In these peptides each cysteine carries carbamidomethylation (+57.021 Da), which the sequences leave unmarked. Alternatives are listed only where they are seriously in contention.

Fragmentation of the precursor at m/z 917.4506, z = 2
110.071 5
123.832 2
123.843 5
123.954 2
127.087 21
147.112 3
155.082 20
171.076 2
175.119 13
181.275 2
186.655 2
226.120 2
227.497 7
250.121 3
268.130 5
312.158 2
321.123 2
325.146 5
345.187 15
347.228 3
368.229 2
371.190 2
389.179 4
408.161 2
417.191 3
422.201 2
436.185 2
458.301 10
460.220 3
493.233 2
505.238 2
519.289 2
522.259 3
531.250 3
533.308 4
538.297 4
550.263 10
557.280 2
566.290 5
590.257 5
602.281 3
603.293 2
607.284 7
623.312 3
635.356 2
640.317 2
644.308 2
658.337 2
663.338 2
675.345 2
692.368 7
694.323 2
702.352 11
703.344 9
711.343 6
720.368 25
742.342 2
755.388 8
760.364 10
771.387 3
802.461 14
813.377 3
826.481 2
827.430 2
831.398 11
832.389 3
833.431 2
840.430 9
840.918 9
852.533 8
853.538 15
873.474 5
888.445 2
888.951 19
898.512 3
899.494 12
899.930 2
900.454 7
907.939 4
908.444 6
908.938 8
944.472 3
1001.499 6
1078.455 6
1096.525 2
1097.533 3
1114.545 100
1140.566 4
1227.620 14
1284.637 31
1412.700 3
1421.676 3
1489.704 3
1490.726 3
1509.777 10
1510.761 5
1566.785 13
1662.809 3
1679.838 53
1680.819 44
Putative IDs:
1) [Gln->pyro-Glu]-QSLTHGSSGYINSSGSLR - very likely
Chemical formula: C76H120N24O29
Calculated monoisotopic mass: 1832.8653 Da
Precursor mass error: +11.6 ppm
Intensity explained: 16%
Assigned peaks:
  720.368 y7
  175.119 y1
  702.352 y7-H2O
  550.263 b5
  703.344 y7-NH3
  908.938 p-NH3 2+
  607.284 b6
  908.444 p-H2O 2+
  711.343 y14 2+
  110.071 immonium H
  590.257 b6-NH3
  1140.566 y11
  1421.676 y14
  171.076 a2
  519.289 y5
  694.323 b7
  312.158 b3

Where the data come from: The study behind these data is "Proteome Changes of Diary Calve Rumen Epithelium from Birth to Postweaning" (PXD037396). Species sampled: Bos taurus. The study follows how the rumen epithelium of dairy calves changes in protein make-up from birth to after weaning. Male Holstein calves were sampled at day 0, 30, 60 and 90 of age, five per age. Their rumen epithelium was profiled by label-free shotgun proteomics. Sample details: strain: Holstein; material: rumen epithelium. Digestion: trypsin. Data were collected with HCD fragmentation on Q Exactive HF.